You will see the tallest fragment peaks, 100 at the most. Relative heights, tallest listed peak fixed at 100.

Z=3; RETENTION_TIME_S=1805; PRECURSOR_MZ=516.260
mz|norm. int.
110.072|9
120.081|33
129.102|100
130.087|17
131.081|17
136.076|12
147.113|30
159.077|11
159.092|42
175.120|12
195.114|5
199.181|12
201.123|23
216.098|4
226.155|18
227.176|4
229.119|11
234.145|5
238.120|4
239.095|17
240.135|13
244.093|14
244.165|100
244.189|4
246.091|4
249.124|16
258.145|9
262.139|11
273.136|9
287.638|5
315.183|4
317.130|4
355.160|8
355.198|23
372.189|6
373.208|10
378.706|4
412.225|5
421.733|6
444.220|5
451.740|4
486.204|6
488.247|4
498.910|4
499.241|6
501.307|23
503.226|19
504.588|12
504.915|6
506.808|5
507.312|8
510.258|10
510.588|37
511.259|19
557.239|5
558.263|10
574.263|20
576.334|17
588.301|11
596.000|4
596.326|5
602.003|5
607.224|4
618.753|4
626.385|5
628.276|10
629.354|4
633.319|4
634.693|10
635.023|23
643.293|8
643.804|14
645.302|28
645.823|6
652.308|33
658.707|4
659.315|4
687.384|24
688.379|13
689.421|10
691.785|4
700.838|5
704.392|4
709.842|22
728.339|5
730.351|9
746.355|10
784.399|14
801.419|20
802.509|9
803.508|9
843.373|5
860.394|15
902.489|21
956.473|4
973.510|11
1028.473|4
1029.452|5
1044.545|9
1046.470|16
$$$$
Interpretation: KENMAATNWKEPK [99%]
Chemical formula: C67H107N19O21S; Share of listed intensity explained: 62%; Bonds covered: 12 of 12; From protein: Transformation/transcription domain-associated protein (TRRAP, Q9Y4A5); Protein's organism: Homo sapiens; Observed mass: 1545.758 Da; Order not fixed by the main ion series: none
Fragment ions: y1 (147.113) | y2 (244.165) | y3 (373.208) | y4 (501.307) | y5 (687.384) | y6 (801.419) | y7²⁺ (451.740) | y8 (973.510) | y9 (1044.545) | y10²⁺ (588.301) | y12²⁺ (709.842) | b2 (258.145) | b3 (372.189) | b4 (503.226) | b5 (574.263) | b5²⁺ (287.638) | b6 (645.302) | b7 (746.355) | b8 (860.394) | b9 (1046.470) | b11²⁺ (652.308) | b12²⁺ (700.838) | y1-H2O (129.102) | y1-NH3 (130.087) | y2-H2O (226.155) | y3-H2O (355.198) | y6-NH3 (784.399) | y8-NH3 (956.473) | b2-H2O (240.135) | b3-NH3 (355.160) | b4-NH3 (486.204) | b5-NH3 (557.239) | b6-NH3 (628.276) | b7-H2O (728.339) | b8-NH3 (843.373) | b9-H2O (1028.473) | b9-NH3 (1029.452) | b11-NH3²⁺ (643.804) | parent-H2O³⁺ (510.258) | parent-NH3³⁺ (510.588) | int. TN (216.098) | int. EN (244.093) | int. NM (246.091) | int. WK (315.183) | int. NMA (317.130) | immonium W (159.092)

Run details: Taxonomy: Homo sapiens. The digestion used trypsin. The method of fragmentation was HCD.